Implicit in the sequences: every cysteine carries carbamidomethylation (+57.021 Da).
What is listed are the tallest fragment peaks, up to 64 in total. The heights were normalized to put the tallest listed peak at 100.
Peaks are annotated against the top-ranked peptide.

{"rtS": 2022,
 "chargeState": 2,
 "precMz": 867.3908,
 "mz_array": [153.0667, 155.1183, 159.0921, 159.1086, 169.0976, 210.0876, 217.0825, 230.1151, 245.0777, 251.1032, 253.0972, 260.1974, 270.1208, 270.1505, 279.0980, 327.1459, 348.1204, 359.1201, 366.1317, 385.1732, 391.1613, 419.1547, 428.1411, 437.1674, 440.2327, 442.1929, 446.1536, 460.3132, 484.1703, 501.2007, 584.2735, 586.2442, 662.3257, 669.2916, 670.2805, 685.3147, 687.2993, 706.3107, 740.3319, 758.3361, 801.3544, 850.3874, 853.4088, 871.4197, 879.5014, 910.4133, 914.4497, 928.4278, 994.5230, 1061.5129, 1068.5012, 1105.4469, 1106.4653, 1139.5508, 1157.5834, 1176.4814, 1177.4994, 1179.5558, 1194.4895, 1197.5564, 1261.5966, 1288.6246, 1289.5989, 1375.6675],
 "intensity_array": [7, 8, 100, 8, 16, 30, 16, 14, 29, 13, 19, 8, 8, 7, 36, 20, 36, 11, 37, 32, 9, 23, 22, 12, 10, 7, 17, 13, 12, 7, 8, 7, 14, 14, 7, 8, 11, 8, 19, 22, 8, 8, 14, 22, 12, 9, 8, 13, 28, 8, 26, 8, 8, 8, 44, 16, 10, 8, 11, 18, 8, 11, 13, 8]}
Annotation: 217.0825 is a2+ | 245.0777 is b2+ | 260.1974 is y2+ | 348.1204 is internal-YDS-H2O | 359.1201 is b3+ | 366.1317 is internal-YDS | 428.1411 is b4-H2O+ | 446.1536 is b4+ | 460.3132 is y4+ | 801.3544 is y14-NH3++ | 879.5014 is y8+ | 994.5230 is y9+ | 1157.5834 is y10+ | 1288.6246 is y11+ | 1375.6675 is y12+
Rank 1: DENSMYDSNAFSIIK (99%)
Precursor mass error: +3.2 ppm
Bonds covered: 8 of 14
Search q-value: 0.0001

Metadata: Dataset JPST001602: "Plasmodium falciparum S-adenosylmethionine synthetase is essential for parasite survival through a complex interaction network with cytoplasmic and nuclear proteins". Protease used: trypsin. Fragmentation technique: HCD.